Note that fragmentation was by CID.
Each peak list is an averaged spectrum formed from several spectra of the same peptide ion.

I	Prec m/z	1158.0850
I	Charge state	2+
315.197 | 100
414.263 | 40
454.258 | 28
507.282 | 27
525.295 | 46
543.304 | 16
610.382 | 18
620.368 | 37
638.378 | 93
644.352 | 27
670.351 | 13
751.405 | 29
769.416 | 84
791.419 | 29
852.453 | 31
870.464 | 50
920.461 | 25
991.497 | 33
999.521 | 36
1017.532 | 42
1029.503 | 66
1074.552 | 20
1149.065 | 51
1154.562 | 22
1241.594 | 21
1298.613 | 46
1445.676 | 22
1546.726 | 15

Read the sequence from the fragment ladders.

The neutral mass of the precursor (m/z 1158.0850, 2+) is 2314.155 Da.

y ions read from the C-terminal end; the starting point is water plus a proton (19.018):
y? 315.197: +296.179 = unidentified residues
y? 414.263: +99.066 = V
y? 543.304: +129.041 = E
y? 644.352: +101.048 = T
y? 791.419: +147.067 = F
y? 920.461: +129.042 = E
y? 991.497: +71.036 = A
y? 1154.562: +163.065 = Y
y? 1241.594: +87.032 = S
y? 1298.613: +57.019 = G
y? 1445.676: +147.063 = F
y? 1546.726: +101.050 = T
Interval from the last y ion to the full peptide (MH+): 768.44 = unidentified residues

b-ion ladder, read starting at the N-terminus, from a single proton (1.007):
b? 454.258: +453.251 = unidentified residues
b? 525.295: +71.037 = A
b? 638.378: +113.083 = L/I
b? 769.416: +131.038 = M
b? 870.464: +101.048 = T
b? 1017.532: +147.068 = F
b? 1074.552: +57.020 = G

That gives {453.251}ALMTFGSYAEFTEV{296.179}; these steps do not settle the rest. Leu and Ile weigh the same, so both are written L.

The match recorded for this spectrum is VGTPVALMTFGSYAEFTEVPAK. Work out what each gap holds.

453.251 = VGTPV (calculated 453.259)
296.179 = PAK (calculated 296.185)
Calculated mass 2314.156 Da; observed 2314.155 Da.

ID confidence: 0.99
Labelled peaks:
- y3, 315.197
- b7, 638.378
- b8, 769.416
- y19²⁺, 1029.503
- precursor-H2O²⁺, 1149.065
- b9, 870.464
- b6, 525.295
- y12, 1298.613
- b10, 1017.532
- y4, 414.263
- b7-H2O, 620.368
- b10-H2O, 999.521
- y9, 991.497
- b9-H2O, 852.453
- y7, 791.419
- b8-H2O, 751.405
- b5, 454.258
- y6, 644.352
- b6-H2O, 507.282
- y8, 920.461
- y10, 1154.562
- y13, 1445.676
- y11, 1241.594
- b11, 1074.552
- a7, 610.382
- y5, 543.304
- y14, 1546.726